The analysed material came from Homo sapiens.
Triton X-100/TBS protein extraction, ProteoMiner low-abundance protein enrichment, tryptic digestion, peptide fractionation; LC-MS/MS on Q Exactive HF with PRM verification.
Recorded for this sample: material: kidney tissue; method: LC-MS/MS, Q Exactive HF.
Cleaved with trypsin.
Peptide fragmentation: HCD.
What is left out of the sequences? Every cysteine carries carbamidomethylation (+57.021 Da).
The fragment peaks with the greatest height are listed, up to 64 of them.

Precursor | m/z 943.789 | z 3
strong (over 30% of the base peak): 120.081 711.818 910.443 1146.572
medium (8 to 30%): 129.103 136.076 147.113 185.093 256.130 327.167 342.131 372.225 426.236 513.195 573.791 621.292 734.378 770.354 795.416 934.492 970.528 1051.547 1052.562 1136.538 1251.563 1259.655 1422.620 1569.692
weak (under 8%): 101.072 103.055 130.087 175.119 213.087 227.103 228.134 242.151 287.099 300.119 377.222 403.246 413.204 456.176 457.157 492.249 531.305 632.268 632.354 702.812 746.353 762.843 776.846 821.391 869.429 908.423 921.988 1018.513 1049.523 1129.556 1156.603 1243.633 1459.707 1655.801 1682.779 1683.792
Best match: RVFQTYDPEDNGFIPDSLLEDVMK via the M+1 peak
Assignment confidence: high
Mods: none | Chemical formula: C126H190N30O42S | Calculated mass: 2827.3375 Da | Neutral mass: 2828.345 Da (M+1 peak) | Order taken from the database: R1-F3, P8-E9, N11-G12, S17-L18, V22-M23
Identified fragments:
147.11 → y1 +K
377.22 → y3 +VM
492.25 → y4 +D
621.29 → y5 +E
734.38 → y6 +L
934.49 → y8 +SL
1049.52 → y9 +D
1146.57 → y10 +P
573.79 → y10²⁺
1259.66 → y11 +I
403.25 → b3 +RVF
531.31 → b4 +Q
632.35 → b5 +T
795.42 → b6 +Y
910.44 → b7 +D
1136.54 → b9 +PE
1251.56 → b10 +D
1422.62 → b12 +NG
711.82 → b12²⁺
1569.69 → b13 +F
1682.78 → b14 +I
129.10 → y1-H2O
130.09 → y1-NH3
1129.56 → y10-NH3
702.81 → b12-H2O²⁺
776.85 → b13-NH3²⁺
185.09 → int(DP-CO)
213.09 → int(DP)
227.10 → int(PE)
287.10 → int(DNG)
300.12 → int(PDS)
342.13 → int(DPE)
413.20 → int(IPDS)
456.18 → int(PEDN)
457.16 → int(DPED)
513.20 → int(PEDNG)
101.07 → imm(Q)
120.08 → imm(F)
136.08 → imm(Y)
1683.79 → b14 iso1